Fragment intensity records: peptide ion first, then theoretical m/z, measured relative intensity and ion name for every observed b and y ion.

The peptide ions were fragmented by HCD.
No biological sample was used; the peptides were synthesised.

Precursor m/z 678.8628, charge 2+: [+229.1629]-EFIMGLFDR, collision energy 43
175.119	100	y1
290.146	6	y2
359.213	42	b1
437.214	4	y3
506.281	39	b2
550.298	2	y4
607.320	7	y5
619.365	27	b3
738.360	7	y6
750.406	10	b4
807.427	25	b5
851.444	4	y7
920.511	5	b6
998.513	8	y8
1182.607	3	b8

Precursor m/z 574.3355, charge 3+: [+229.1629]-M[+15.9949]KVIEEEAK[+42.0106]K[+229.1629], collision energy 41
253.154	8	b2(2+)
273.694	9	y2(2+)
302.688	58	b3(2+)
376.276	100	y1
377.206	2	b1
505.301	55	b2
546.381	44	y2
604.369	19	b3
617.418	34	y3
717.453	6	b4
746.461	12	y4
846.496	2	b5
875.504	7	y5
975.538	3	b6
1004.546	6	y6

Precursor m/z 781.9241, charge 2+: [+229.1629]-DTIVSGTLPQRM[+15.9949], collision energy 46
166.053	7	y1
345.197	76	b1
446.245	100	b2
450.213	6	y3
559.329	92	b3
658.397	54	b4
745.429	24	b5
802.451	29	b6
903.498	30	b7
1016.583	5	b8
1241.694	3	b10

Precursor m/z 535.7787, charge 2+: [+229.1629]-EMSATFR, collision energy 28
175.119	100	y1
322.187	6	y2
359.213	30	b1
423.235	3	y3
490.253	13	b2
494.272	4	y4
577.285	17	b3
581.304	14	y5
648.322	31	b4
712.345	30	y6
749.370	71	b5
896.439	27	b6

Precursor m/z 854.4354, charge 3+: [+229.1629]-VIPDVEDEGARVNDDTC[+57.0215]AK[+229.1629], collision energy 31
329.239	84	b1
376.276	48	y1
442.323	100	b2
447.313	10	y2
607.344	8	y3
654.402	44	b4
705.875	7	b11(2+)
708.391	53	y4
718.362	24	y11(2+)
782.883	40	y12(2+)
812.431	20	b13(2+)
869.944	22	b14(2+)
882.513	9	b6
927.458	32	b15(2+)
954.452	24	y15(2+)
997.540	51	b7
1052.488	19	y7
1060.492	32	y17(2+)
1126.583	12	b8
1151.556	7	y8

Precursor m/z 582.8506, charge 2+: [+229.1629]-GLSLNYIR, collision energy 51
175.119	87	y1
287.192	39	b1
288.203	13	y2
400.276	45	b2
451.266	4	y3
487.308	100	b3
565.309	4	y4
600.392	29	b4
678.393	4	y5
714.435	38	b5
765.425	5	y6

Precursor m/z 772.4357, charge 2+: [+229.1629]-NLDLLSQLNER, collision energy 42
175.119	99	y1
304.162	15	y2
344.213	87	b1
418.204	12	y3
457.297	17	b2
531.289	10	y4
572.324	100	b3
659.347	4	y5
685.408	48	b4
746.379	11	y6
798.492	21	b5
859.463	8	y7
885.524	10	b6
972.547	35	y8
1013.583	6	b7
1087.574	8	y9
1126.667	1	b8
1200.658	5	y10

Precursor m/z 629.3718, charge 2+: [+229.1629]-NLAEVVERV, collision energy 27
118.086	38	y1
274.187	67	y2
344.213	38	b1
403.230	6	y3
457.297	25	b2
502.298	9	y4
528.334	15	b3
570.832	100	b8(2+)
601.367	59	y5
657.377	79	b4
730.409	11	y6
756.445	37	b5
801.446	24	y7
855.514	28	b6
914.531	16	y8
984.556	28	b7